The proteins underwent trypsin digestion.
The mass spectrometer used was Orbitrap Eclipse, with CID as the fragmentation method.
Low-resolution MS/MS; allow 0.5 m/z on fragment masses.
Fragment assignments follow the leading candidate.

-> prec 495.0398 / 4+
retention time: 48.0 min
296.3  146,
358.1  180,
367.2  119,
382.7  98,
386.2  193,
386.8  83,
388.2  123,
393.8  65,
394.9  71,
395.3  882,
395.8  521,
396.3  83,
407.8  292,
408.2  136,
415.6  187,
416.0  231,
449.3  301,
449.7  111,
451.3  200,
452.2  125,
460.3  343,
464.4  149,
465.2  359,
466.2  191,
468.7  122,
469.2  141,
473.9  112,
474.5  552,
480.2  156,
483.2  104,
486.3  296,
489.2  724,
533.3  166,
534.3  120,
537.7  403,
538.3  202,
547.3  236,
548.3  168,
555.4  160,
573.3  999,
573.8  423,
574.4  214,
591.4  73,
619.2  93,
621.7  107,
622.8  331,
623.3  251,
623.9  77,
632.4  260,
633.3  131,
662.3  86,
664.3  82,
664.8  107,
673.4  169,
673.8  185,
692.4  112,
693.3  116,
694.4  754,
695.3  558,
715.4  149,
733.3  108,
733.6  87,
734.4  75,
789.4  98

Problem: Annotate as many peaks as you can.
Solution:
537.7 → y6²⁺
573.3 → y7²⁺
622.8 → y8²⁺
673.4 → y9²⁺
449.3 → y9³⁺
533.3 → b2
632.4 → b3
733.3 → b4
715.4 → b4-H2O
633.3 → b3 13C

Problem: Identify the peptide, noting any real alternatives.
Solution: [TMTpro]-VEVTVADSQHK[TMTpro]R, almost certain, 99%